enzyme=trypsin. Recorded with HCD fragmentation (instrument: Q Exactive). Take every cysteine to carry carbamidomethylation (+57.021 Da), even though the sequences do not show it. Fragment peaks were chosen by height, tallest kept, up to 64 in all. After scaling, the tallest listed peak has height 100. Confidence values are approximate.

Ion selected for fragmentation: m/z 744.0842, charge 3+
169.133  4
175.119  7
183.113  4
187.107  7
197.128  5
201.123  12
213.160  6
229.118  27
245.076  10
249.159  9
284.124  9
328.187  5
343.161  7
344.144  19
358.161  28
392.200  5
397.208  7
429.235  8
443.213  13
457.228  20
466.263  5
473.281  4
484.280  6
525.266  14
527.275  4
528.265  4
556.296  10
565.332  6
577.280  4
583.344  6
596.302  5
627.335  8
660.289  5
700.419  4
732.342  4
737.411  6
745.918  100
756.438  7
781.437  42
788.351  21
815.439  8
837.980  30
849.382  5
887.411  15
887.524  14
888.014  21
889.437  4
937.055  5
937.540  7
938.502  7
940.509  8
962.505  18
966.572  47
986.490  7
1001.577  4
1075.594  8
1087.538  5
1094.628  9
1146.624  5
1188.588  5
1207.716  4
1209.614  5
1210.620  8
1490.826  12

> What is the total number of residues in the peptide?
Length: 21 residues.

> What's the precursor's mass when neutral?
In daltons, 2229.231, from (m/z − 1.00728) × 3.

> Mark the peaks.
169.133 is internal PV-CO; 197.128 is internal PV; 201.123 is a2; 213.160 is internal VL; 229.118 is b2; 245.076 is internal DE; 284.124 is internal PGE; 328.187 is internal EVV; 344.144 is internal DEV; 358.161 is b3; 397.208 is internal PGEL; 429.235 is a4; 443.213 is internal DEVV; 457.228 is b4; 525.266 is internal PGELQ; 556.296 is b5; 737.411 is y14-NH3++; 745.918 is y14++; 756.438 is y7; 781.437 is y15++; 837.980 is y16++; 887.524 is y17++; 937.055 is y18++; 966.572 is y9; 1001.577 is y19++; 1094.628 is y10; 1207.716 is y11; 1490.826 is y14

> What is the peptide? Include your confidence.
1) IDEVVLAPGELQPLGAERPVK, probability 0.99

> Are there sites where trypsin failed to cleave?
No missed sites.